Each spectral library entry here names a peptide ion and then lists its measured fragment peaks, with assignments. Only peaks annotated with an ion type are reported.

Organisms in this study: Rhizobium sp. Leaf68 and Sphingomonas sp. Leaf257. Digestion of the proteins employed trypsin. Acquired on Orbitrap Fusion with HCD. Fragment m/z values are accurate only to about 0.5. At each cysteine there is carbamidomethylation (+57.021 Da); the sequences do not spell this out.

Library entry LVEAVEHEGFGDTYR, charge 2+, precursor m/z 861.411
175.1	67	y1+
185.1	78	a2+
213.1	62	b2+
342.3	42	b3+
413.2	80	b4+
439.2	78	y3+
512.2	27	b5+
541.4	59	y9++
606.0	26	y10++
611.3	49	y5+
655.4	49	y11++
755.7	100	y13++
778.5	28	b7+
815.4	94	y7+
816.3	45	y7+ iso1
852.2	33	precursor-H2O++
944.4	70	y8+
945.4	42	y8+ iso1
1081.5	74	y9+
1082.4	41	y9+ iso1
Conf.: 99%

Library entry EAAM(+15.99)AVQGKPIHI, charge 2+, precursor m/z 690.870
269.1	80	y2+
272.1	34	b3+
472.2	55	b5-H2O+
479.4	100	y4+
480.4	32	y4+ iso1
490.1	42	b5+
555.5	62	y10++
561.2	29	a6+
589.1	46	b6+
626.4	41	y12++
664.5	81	y6+
682.0	92	precursor-H2O++
962.6	33	y9+
Conf.: 99%

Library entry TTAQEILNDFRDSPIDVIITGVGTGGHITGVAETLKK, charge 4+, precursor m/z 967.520
129.1	18	y1-H2O+
130.2	22	y1-NH3+
175.1	26	a2+
185.1	34	b2-H2O+
203.1	36	b2+
256.1	27	b3-H2O+
402.2	13	b4+
513.2	13	b5-H2O+
531.2	25	b5+
626.4	12	b6-H2O+
627.4	15	b6-NH3+ or y12++
644.3	19	b6+
656.0	15	y13++
689.6	11	y6+
735.1	39	y15++
746.6	10	b13++
784.7	23	y16++
813.2	89	y17++
863.8	100	y18++
909.1	40	b16++
912.5	21	y27+++
920.3	95	y19++
946.6	23	y9+
947.8	16	y9+ iso1
958.7	27	b17++
963.3	12	precursor-H2O++++
976.9	52	y20++
1026.4	16	y21++
1083.5	11	y22++
1113.4	39	b20-H2O++ or y32+++
Conf.: 99%